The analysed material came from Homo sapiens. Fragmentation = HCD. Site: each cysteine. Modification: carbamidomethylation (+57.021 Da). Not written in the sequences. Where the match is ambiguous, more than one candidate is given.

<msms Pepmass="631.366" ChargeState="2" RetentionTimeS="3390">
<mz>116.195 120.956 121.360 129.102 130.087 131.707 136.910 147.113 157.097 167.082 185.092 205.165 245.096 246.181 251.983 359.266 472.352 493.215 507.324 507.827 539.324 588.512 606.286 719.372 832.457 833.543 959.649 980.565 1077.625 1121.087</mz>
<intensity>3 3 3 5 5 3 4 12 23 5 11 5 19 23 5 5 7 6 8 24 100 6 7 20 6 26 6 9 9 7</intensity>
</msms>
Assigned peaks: 147.113: y1 | 246.181: y2 | 359.266: y3 | 472.352: y4 | 833.543: y7 | 1077.625: y9 | 539.324: y9^2 | 185.092: b2 | 129.102: y1-18 | 130.087: y1-17 | 507.324: y9-64^2 | 167.082: b2-18 | 157.097: a2 | 245.096: int(PM[Oxidation]) | 493.215: int(PM[Oxidation]TF)
Call: PSPM[Oxidation]TFLLLVK
How sure: 99%
Close rivals: none
Modified residues: oxidation on M4
From protein: Cadherin-related family member 5 (CDHR5, Q9HBB8)
Location: 316-326
Taxon: Homo sapiens
Precursor neutral mass: 1260.717 Da
Order taken from the database: P1-S2, P3-M4, T5-L7